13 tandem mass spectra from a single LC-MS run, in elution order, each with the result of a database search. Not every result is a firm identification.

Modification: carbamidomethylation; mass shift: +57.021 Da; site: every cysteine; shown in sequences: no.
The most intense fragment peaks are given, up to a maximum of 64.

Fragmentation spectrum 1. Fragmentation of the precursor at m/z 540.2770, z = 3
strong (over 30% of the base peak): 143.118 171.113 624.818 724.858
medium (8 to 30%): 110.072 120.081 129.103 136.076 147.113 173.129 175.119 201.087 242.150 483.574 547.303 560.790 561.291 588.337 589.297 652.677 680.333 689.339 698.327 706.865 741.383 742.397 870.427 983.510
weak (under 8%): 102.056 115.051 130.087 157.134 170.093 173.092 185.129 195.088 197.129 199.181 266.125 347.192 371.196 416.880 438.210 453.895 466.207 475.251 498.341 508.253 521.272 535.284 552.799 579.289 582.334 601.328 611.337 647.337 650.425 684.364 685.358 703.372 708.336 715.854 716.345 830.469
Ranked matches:
- GLAEAGHLEGHCLVR [almost certain]
Formula: C68H111N23O21S; Bond coverage: 12 of 14; Protein: F-box only protein 22 (FBXO22, Q8NEZ5)
Matched peaks: Imm-E 102.056, Imm-H 110.072, a2 143.118, int. LA-CO 157.134, b2 171.113, int. AE-CO 173.092, y1 175.119, int. LA 185.129, int. GH 195.088, int. AE 201.087, b3 242.150, int. AGH 266.125, b4 371.196, y13^3+ 483.574, y14^3+ 521.272, y4 547.303, y9^2+ 560.790, y9^2+ M+1 561.291, y10^2+ 589.297, y11^2+ 624.818, y12-H2O^2+ 680.333, y5 684.364, y12^2+ 689.339, y13-H2O^2+ 715.854, y13-NH3^2+ 716.345, y13^2+ 724.858, y6 741.383, y7 870.427, y8 983.510

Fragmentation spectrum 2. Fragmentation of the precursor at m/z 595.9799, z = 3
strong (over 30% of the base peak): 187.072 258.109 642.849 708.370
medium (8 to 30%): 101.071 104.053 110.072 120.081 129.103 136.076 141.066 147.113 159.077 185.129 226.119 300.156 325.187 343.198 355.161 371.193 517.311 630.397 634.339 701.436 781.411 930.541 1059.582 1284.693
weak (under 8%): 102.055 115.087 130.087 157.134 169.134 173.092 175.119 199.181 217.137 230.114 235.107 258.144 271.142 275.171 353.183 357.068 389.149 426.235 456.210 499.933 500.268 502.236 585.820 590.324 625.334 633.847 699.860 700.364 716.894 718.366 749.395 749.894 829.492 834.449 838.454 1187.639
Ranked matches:
- ADALMPQETQ(+0.98)ALKQKI [less likely]
- ADALMPQETQALKQ(+0.98)KI [less likely]
- ADALMPQ(+0.98)ETQALKQKI [less likely]
Positional isomers that this scan does not fully resolve.
Matched peaks for the leading candidate: Imm-Q 101.071, Imm-E 102.055, Imm-M 104.053, int. AL-CO 157.134, a2 159.077, int. AL 185.129, b2 187.072, int. PQ 226.119, a3 230.114, b3 258.109, int. DAL 300.156, a4 343.198, b4-H2O 353.183, int. PQE 355.161, b4 371.193, int. PQET 456.210, b5 502.236, y10-NH3^2+ 585.820, y11-H2O^2+ 633.847, y11-NH3^2+ 634.339, y11^2+ 642.849, b13^2+ 699.860, b13^2+ M+1 700.364, y12^2+ 708.370, y11 1284.693

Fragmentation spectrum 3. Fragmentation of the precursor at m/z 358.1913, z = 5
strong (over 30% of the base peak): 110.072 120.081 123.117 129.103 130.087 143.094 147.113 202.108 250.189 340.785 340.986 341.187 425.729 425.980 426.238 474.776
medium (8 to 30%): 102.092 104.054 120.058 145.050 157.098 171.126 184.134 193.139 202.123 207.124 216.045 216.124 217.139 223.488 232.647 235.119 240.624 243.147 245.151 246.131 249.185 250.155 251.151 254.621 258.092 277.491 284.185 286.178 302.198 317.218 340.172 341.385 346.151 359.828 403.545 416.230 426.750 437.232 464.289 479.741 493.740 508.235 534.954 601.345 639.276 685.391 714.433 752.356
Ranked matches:
- SPCLHMLPHLHFGLK [almost certain]
Formula: C82H127N23O18S2; Bond coverage: 8 of 14; Protein: Lysine--tRNA ligase (KARS1, Q15046)
Matched peaks: Imm-M 104.054, Imm-H 110.072, Imm-F 120.081, y1-H2O 129.103, y1-NH3 130.087, y1 147.113, a2 157.098, y4^2+ 232.647, y3 317.218, y14^5+ 340.785, y14^5+ M+1 340.986, y14^5+ M+2 341.187, y14^5+ M+3 341.385, y4 464.289, y8^2+ 474.776, int. PCLH 508.235, y13^3+ 534.954, y5 601.345, int. PCLHM 639.276, y6 714.433, int. PCLHML 752.356

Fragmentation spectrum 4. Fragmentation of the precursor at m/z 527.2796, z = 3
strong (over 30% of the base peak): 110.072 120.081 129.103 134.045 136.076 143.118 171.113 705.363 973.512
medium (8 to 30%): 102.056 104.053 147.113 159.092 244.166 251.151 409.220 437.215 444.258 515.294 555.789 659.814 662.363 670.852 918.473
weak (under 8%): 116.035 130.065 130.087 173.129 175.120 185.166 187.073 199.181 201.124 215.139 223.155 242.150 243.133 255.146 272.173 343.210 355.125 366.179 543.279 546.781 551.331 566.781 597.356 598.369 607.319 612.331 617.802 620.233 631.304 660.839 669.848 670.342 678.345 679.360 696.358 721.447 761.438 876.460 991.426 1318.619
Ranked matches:
- GLADLHPDVFATAPR [almost certain]
Formula: C71H110N20O21; Bond coverage: 13 of 14; Protein: Large ribosomal subunit protein uL4m (MRPL4, Q9BYD3)
Matched peaks: Imm-H 110.072, Imm-F 120.081, a2 143.118, b2 171.113, y1 175.120, int. AD 187.073, int. LH-CO 223.155, b3 242.150, int. LH 251.151, y2-NH3 255.146, y2 272.173, y3 343.210, int. DLH 366.179, int. ADLH 437.215, y4 444.258, y5 515.294, y10-H2O^2+ 546.781, y10^2+ 555.789, b6 607.319, y11^2+ 612.331, y12-H2O^2+ 660.839, y6 662.363, y12^2+ 669.848, y13-H2O^2+ 696.358, y13^2+ 705.363, y7 761.438, y8 876.460, b9 918.473, y9 973.512

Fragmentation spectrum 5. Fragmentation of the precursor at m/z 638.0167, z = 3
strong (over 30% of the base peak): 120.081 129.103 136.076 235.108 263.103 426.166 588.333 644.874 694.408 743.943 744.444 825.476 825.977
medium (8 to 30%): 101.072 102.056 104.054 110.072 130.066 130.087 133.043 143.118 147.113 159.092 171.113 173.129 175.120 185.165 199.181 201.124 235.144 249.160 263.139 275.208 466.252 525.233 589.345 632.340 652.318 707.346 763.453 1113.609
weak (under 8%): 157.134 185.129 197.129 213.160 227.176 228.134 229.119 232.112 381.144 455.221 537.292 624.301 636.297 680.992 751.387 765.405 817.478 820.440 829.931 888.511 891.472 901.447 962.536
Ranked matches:
- DFYVVLGRPGFSIADKK [almost certain]
Formula: C90H138N22O24; Bond coverage: 8 of 16; Protein: Large ribosomal subunit protein uL5 (RPL11, P62913)
Matched peaks: Imm-F 120.081, y1-H2O 129.103, y1-NH3 130.087, Imm-Y 136.076, int. LG-CO 143.118, y1 147.113, int. IA-CO 157.134, int. LG 171.113, int. SI-CO 173.129, int. IA 185.129, int. VL-CO 185.165, int. SI 201.124, int. VL 213.160, a2 235.108, int. YV-CO 235.144, b2 263.103, int. YV 263.139, y2 275.208, b3 426.166, b4 525.233, y11^2+ 588.333, b5 624.301, precursor-NH3^3+ 632.340, y12^2+ 644.874, y13^2+ 694.408, y14^2+ 743.943, y14^2+ M+1 744.444, y15^2+ 825.476, y15^2+ M+1 825.977, y9 962.536

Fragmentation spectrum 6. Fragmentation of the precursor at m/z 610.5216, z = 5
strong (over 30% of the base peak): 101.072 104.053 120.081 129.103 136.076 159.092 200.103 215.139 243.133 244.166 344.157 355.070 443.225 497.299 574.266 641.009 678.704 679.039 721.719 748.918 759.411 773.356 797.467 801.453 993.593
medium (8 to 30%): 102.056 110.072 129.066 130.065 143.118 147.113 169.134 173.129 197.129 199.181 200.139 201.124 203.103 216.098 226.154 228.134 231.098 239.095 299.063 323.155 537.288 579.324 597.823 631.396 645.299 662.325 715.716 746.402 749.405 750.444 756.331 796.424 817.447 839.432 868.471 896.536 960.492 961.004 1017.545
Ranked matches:
- TNQVMAQIELWTHPDKYPVGVHFLPK [almost certain]
Formula: C142H214N36O37S; Bond coverage: 16 of 25; Protein: Adenosylhomocysteinase (AHCY, P23526)
Matched peaks: Imm-Q 101.072, Imm-E 102.056, Imm-M 104.053, Imm-H 110.072, Imm-F 120.081, y1-H2O 129.103, Imm-Y 136.076, y1 147.113, Imm-W 159.092, int. PV-CO 169.134, int. PV 197.129, int. AQ 200.103, int. QV-CO 200.139, int. IE-CO 215.139, b2 216.098, y2-H2O 226.154, int. QV 228.134, int. IE 243.133, y2 244.166, b3 344.157, b4 443.225, y9^2+ 497.299, b5 574.266, y16^3+ 641.009, b6 645.299, y17^3+ 678.704, y17^3+ M+1 679.039, y18^3+ 721.719, y13^2+ 748.918, b7-NH3 756.331, y19^3+ 759.411, b7 773.356, y7 797.467, y14^2+ 817.447, y8 896.536, y16^2+ 961.004, y9 993.593, y17^2+ 1017.545

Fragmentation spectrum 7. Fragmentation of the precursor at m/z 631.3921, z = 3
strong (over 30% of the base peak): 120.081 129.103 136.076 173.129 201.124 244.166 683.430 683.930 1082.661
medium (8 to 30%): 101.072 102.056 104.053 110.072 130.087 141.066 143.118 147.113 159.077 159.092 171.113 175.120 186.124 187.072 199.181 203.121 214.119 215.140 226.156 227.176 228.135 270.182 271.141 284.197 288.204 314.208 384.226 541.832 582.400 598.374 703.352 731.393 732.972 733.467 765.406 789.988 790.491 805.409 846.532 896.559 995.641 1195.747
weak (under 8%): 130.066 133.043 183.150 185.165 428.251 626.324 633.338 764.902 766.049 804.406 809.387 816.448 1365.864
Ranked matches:
- SLINVGLISVSNLPKLPK [almost certain]
Formula: C87H154N22O24; Bond coverage: 11 of 17; Protein: Acidic leucine-rich nuclear phosphoprotein 32 family member B (ANP32B, Q92688)
Matched peaks: y1-H2O 129.103, y1-NH3 130.087, int. GL-CO 143.118, y1 147.113, int. GL 171.113, a2 173.129, int. NV-CO 186.124, int. LI-CO 199.181, b2 201.124, int. NV 214.119, y2-H2O 226.156, int. LI 227.176, int. IN 228.135, y2 244.166, int. VGL 270.182, int. NVG 271.141, int. GLI 284.197, b3 314.208, int. INVG 384.226, b4 428.251, y10^2+ 541.832, y5 582.400, y11^2+ 598.374, y13^2+ 683.430, y13^2+ M+1 683.930, y14^2+ 732.972, y14^2+ M+1 733.467, y15^2+ 789.988, y15^2+ M+1 790.491, y16^2+ 846.532, y8 896.559, y9 995.641, y10 1082.661, y11 1195.747, y13 1365.864

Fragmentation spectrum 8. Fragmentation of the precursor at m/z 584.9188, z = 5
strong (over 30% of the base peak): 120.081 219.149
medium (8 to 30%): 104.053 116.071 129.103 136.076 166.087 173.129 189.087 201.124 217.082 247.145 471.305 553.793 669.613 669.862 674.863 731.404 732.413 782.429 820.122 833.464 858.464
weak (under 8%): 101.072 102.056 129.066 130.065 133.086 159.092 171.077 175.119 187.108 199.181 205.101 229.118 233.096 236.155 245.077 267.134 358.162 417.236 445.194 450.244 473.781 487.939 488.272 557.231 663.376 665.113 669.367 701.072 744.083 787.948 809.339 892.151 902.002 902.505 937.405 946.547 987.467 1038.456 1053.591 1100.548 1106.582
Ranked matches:
- FVTDIDELGKDLLLKCLTFN(+0.98)PAKRI [highly likely]
Formula: C133H218N32O39S; Bond coverage: 11 of 24; Protein: Cyclin-dependent kinase 6 (CDK6, Q00534)
Matched peaks: Imm-F 120.081, a2 219.149, b2 247.145, y11^3+ 450.244, y12^3+ 487.939, y12^3+ M+1 488.272, y17^3+ 663.376, y11^2+ 674.863, y18^3+ 701.072, y12^2+ 731.404, y19^3+ 744.083, y20^3+ 782.429, y13^2+ 787.948, y21^3+ 820.122, y22^3+ 858.464, y23^3+ 892.151, y15^2+ 902.002, y15^2+ M+1 902.505, b10-H2O 1100.548

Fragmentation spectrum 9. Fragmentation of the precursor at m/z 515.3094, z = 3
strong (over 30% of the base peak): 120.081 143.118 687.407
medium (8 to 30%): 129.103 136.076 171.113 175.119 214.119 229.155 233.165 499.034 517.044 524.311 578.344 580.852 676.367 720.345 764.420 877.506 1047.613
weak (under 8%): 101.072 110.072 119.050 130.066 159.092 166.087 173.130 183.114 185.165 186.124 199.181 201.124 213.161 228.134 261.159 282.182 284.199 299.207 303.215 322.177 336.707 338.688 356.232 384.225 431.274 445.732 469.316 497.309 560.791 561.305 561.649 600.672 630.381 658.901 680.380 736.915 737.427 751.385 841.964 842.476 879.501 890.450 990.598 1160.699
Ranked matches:
- GIGGVLGLLWFQKR [almost certain]
Formula: C74H118N20O16; Bond coverage: 12 of 13; Protein: ATP-citrate synthase (ACLY, P53396)
Matched peaks: Imm-Q 101.072, Imm-F 120.081, a2 143.118, Imm-W 159.092, b2 171.113, y1 175.119, int. VL-CO 185.165, int. VL 213.161, int. GGV 214.119, b3 228.134, int. LGL 284.199, y2 303.215, a5 356.232, b5 384.225, y3 431.274, a6 469.316, b6 497.309, y8^2+ 524.311, y4 578.344, y9^2+ 580.852, y10^2+ 630.381, y11^2+ 658.901, y12^2+ 687.407, y5 764.420, y6 877.506, y7 990.598, y8 1047.613, y9 1160.699

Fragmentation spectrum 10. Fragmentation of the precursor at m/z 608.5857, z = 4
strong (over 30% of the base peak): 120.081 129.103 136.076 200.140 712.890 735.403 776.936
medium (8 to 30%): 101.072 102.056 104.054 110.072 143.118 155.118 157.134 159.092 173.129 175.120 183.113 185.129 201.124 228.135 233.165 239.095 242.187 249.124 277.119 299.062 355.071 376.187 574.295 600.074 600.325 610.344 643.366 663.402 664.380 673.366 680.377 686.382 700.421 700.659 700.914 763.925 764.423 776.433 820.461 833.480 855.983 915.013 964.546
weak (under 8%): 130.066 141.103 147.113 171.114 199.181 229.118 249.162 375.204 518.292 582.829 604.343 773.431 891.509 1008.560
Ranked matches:
- NLFEVYLKPYFLEAYRPIR [almost certain]
Formula: C119H175N27O28; Bond coverage: 10 of 18; Protein: Transitional endoplasmic reticulum ATPase (VCP, P55072)
Matched peaks: Imm-E 102.056, Imm-F 120.081, Imm-Y 136.076, y1 175.120, a2 200.140, int. EV-CO 201.124, b2 228.135, int. EV 229.118, int. LK 242.187, int. FE-CO 249.124, int. FE 277.119, b3 375.204, int. FEV 376.187, y12^3+ 518.292, y9^2+ 582.829, y14^3+ 610.344, y15^3+ 643.366, y16^3+ 686.382, y11^2+ 712.890, y17^3+ 735.403, b12^2+ 764.423, y12^2+ 776.936, y13^2+ 833.480, y14^2+ 915.013, y15^2+ 964.546

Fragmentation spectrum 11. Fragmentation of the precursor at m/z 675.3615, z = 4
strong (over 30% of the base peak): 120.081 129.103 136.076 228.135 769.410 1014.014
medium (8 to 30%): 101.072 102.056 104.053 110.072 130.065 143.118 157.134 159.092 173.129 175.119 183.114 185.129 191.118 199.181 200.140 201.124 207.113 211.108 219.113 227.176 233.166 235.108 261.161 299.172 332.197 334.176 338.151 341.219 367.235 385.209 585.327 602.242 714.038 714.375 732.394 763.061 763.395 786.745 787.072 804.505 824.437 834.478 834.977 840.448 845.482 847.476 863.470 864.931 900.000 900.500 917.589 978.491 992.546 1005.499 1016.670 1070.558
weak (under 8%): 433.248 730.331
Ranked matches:
- LNLAFIANLFNRYPALHKPENQD [highly likely]
Formula: C124H188N34O34; Bond coverage: 9 of 22; Protein: Plastin-2 (LCP1, P13796)
Matched peaks: Imm-Q 101.072, Imm-E 102.056, Imm-H 110.072, Imm-F 120.081, Imm-Y 136.076, a2 200.140, b2-NH3 211.108, b2 228.135, int. NLA 299.172, int. LAF 332.197, b3 341.219, y5 602.242, y18^3+ 714.038, y18^3+ M+1 714.375, y6 730.331, y19^3+ 763.061, y19^3+ M+1 763.395, y20^3+ 786.745, y21^3+ 824.437, y14^2+ 864.931, y16^2+ 978.491, y17-NH3^2+ 1005.499, y17^2+ 1014.014, y18^2+ 1070.558

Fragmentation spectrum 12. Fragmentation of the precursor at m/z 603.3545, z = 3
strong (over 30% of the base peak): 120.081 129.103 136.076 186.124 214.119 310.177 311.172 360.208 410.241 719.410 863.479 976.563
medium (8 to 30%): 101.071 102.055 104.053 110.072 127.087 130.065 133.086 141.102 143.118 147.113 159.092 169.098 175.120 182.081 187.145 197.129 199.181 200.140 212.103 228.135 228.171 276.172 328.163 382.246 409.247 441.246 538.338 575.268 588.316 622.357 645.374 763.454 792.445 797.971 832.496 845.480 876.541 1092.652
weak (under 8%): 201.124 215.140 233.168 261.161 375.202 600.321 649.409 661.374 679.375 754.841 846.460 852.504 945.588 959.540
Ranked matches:
- NVNIFKFIIPNVVKY [almost certain]
Formula: C89H138N20O20; Bond coverage: 12 of 14; Protein: L-lactate dehydrogenase A chain (LDHA, P00338)
Matched peaks: Imm-F 120.081, Imm-Y 136.076, y1 182.081, a2 186.124, int. NI-CO 200.140, int. PN 212.103, b2 214.119, int. NI 228.135, int. VK 228.171, int. IF-CO 233.168, int. IF 261.161, int. FK 276.172, y2 310.177, int. PNV 311.172, b3 328.163, y6^2+ 360.208, int. NIF 375.202, y3 409.247, int. PNVV 410.241, b4 441.246, int. PNVVK 538.338, b5 588.316, y5 622.357, y6 719.410, y13^2+ 797.971, y7 832.496, b7-NH3 846.460, b7 863.479, y8 945.588, b8-NH3 959.540, b8 976.563, y9 1092.652

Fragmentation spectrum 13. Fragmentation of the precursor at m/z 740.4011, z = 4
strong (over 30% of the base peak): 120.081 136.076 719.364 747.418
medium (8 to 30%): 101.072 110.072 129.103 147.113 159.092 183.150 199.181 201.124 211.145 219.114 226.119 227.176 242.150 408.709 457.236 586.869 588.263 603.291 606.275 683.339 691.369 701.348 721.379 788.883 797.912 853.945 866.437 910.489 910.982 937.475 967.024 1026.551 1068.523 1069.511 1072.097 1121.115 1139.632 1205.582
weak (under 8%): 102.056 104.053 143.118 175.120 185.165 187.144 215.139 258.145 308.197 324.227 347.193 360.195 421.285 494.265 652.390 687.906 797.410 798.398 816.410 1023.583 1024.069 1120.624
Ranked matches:
- DKTSSSIPPIILLQFLHMAFPQFAEK [almost certain]
Formula: C139H216N32O37S; Bond coverage: 16 of 25; Protein: Ubiquitin carboxyl-terminal hydrolase 14 (USP14, P54578)
Matched peaks: Imm-Q 101.072, Imm-E 102.056, Imm-M 104.053, Imm-H 110.072, Imm-F 120.081, y1-H2O 129.103, y1 147.113, int. IP-CO 183.150, int. II-CO 199.181, int. SI 201.124, int. IP 211.145, int. AF 219.114, b2-H2O 226.119, int. II 227.176, int. LQ 242.150, y2-H2O 258.145, int. IPP 308.197, int. PII 324.227, y3 347.193, y6^2+ 360.195, b8^2+ 408.709, int. IPPI 421.285, b9^2+ 457.236, y4 494.265, b6-H2O 588.263, y10^2+ 603.291, b6 606.275, a7 691.369, b7-H2O 701.348, b7 719.364, y13-NH3^2+ 788.883, y13^2+ 797.410, y13^2+ M+1 797.912, b8-H2O 798.398, b8 816.410, y14^2+ 853.945, y7 866.437, y15^2+ 910.489, y15^2+ M+1 910.982, y8 937.475, y16^2+ 967.024, y17^2+ 1023.583, b10 1026.551, y9 1068.523, y18^2+ 1072.097, b20^2+ 1120.624, b11 1139.632, y10 1205.582

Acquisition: Species of origin: Homo sapiens. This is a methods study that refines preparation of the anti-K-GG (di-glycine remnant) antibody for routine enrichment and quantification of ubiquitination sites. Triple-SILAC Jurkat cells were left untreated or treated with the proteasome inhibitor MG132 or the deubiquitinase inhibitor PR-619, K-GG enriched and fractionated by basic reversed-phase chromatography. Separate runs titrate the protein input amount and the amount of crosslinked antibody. Acquired with HCD fragmentation.